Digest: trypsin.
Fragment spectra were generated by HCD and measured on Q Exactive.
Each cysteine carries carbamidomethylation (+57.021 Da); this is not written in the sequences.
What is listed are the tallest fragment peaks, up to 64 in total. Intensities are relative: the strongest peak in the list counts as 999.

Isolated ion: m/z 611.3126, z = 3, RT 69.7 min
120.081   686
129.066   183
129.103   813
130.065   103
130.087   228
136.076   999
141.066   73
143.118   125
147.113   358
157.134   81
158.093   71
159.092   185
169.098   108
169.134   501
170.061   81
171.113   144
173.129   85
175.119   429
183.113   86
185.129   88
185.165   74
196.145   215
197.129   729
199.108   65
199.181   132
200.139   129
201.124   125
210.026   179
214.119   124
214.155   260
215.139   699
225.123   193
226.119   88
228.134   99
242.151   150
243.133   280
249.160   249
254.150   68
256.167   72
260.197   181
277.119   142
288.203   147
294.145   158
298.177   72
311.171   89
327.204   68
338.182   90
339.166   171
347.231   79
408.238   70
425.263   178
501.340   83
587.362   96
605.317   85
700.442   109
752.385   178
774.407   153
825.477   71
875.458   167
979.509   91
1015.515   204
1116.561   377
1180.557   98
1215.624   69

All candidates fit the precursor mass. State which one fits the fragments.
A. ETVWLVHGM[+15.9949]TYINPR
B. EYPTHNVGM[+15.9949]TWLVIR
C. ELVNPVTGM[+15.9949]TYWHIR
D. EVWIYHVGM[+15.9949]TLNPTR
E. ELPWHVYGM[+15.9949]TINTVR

C
b and y ion matches: 1 for A, 2 for B, 7 for C, 1 for D and 2 for E.

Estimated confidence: 99%
Annotated peaks:
imm Y 136.076
y1-NH3 158.093
imm W 159.092
y1 175.119
a2 215.139
b2-H2O 225.123
b2 243.133
y2 288.203
PVT internal 298.177
VNP internal 311.171
LVN internal 327.204
y3-NH3 408.238
y3 425.263
y5 774.407
y6 875.458
y8-CH4SO 1015.515
y9-CH4SO 1116.561
y9 1180.557
y10-CH4SO 1215.624